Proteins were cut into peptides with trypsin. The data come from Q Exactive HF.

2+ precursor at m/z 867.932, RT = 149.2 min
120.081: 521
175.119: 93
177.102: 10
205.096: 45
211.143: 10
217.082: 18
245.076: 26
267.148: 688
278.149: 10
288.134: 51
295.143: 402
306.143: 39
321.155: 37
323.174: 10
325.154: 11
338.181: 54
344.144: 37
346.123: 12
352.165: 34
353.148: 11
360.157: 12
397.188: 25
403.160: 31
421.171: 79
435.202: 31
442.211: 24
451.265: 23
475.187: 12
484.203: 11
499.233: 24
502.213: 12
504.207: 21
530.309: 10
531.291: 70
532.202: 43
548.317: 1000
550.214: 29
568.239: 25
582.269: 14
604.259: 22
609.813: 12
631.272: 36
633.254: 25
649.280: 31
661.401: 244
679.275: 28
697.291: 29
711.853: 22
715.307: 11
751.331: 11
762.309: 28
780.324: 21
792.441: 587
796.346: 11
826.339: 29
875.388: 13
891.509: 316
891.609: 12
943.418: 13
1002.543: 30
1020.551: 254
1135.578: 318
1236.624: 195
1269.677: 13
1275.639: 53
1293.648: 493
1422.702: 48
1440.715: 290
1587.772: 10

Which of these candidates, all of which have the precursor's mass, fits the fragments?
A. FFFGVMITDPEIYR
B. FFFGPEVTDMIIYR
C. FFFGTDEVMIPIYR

(C)
Looking at matched b and y ions, we get 10 for A, 10 for B and 18 for C.

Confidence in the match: 99%
Identified fragments:
m/z 120.08: F immonium
m/z 175.12: y1
m/z 177.10: int FG-CO
m/z 205.10: int FG
m/z 211.14: int IP
m/z 217.08: int TD
m/z 245.08: int DE
m/z 267.15: a2
m/z 288.13: int FGT-H2O
m/z 295.14: b2
m/z 306.14: int FGT
m/z 321.16: y2-NH3
m/z 338.18: y2
m/z 344.14: int DEV
m/z 346.12: int TDE
m/z 352.17: int FFG
m/z 360.16: int EVM
m/z 421.17: int FGTD
m/z 442.21: b3
m/z 451.27: y3
m/z 475.19: int DEVM
m/z 499.23: b4
m/z 530.31: y4-H2O
m/z 531.29: y4-NH3
m/z 548.32: y4
m/z 582.27: b5-H2O
m/z 609.81: y10-H2O²⁺
m/z 661.40: y5
m/z 697.29: b6-H2O
m/z 711.85: y12-H2O²⁺
m/z 715.31: b6
m/z 792.44: y6
m/z 826.34: b7-H2O
m/z 891.51: y7
m/z 943.42: b8
m/z 1002.54: y8-H2O
m/z 1020.55: y8
m/z 1135.58: y9
m/z 1236.62: y10
m/z 1275.64: y11-H2O
m/z 1293.65: y11
m/z 1422.70: y12-H2O
m/z 1440.72: y12
m/z 1587.77: y13